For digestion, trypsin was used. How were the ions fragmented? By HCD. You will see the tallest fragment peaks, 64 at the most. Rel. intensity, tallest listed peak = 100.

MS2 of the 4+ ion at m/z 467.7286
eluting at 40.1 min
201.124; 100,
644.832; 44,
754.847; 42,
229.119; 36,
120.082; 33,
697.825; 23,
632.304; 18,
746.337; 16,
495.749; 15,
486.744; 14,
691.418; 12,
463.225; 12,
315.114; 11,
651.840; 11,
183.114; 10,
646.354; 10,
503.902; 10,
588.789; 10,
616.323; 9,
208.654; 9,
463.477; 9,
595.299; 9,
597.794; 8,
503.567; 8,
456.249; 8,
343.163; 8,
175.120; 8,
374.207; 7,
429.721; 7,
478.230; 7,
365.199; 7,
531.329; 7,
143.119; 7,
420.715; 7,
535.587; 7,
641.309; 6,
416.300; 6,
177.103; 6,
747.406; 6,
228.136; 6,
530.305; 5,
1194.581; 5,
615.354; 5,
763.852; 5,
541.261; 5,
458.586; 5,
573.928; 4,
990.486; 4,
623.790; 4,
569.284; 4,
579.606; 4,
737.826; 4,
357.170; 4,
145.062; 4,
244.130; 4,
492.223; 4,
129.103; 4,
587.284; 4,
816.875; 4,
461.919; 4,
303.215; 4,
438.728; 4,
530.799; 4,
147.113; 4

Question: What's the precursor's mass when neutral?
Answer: 1866.885 Da, the result of (m/z minus 1.00728) times 4.

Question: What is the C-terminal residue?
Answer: Arginine, symbol R.

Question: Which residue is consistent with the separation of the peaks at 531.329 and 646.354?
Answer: The observed gap, 115.025, agrees with the residue mass of aspartate (D), 115.027.

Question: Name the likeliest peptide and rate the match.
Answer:
* IDINMSGFNETDDLKR, probability 99%

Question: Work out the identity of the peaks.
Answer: imm. F = 120.082, SG internal = 145.062, y1 = 175.120, a2 = 201.124, y3++ = 208.654, IN internal = 228.136, b2 = 229.119, y2 = 303.215, DIN internal = 343.163, y6-H2O++ = 365.199, y6++ = 374.207, y3 = 416.300, y7-H2O++ = 429.721, y7++ = 438.728, b4 = 456.249, precursor-H2O++++ = 463.225, precursor-NH3++++ = 463.477, y8-H2O++ = 486.744, y8++ = 495.749, y4 = 531.329, y9++ = 569.284, b5 = 587.284, y10-H2O++ = 588.789, y10++ = 597.794, y11-H2O++ = 632.304, y11++ = 641.309, y5 = 646.354, y12-H2O++ = 697.825, y6 = 747.406, y13-H2O++ = 754.847, y13++ = 763.852, y8 = 990.486, y10 = 1194.581

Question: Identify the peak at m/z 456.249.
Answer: The ion b4 accounts for m/z 456.249: the first 4 residues (IDIN), charge 1+.